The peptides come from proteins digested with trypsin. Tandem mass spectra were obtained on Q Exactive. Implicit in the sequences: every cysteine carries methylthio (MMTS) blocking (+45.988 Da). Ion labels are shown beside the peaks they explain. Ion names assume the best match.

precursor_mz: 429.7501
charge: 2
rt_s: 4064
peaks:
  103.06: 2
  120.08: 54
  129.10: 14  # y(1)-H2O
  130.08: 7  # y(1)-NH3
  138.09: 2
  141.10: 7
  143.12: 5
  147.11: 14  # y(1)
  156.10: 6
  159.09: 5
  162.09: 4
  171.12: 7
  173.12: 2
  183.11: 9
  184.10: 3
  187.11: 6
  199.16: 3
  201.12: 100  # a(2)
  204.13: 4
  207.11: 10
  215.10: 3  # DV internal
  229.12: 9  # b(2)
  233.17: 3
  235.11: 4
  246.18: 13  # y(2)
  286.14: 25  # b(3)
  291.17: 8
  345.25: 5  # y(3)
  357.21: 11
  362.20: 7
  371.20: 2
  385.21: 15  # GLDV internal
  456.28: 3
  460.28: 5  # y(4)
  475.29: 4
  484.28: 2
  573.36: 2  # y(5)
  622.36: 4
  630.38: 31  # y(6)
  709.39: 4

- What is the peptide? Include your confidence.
  DLGLDVVK, secure

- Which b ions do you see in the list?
  b2 and b3.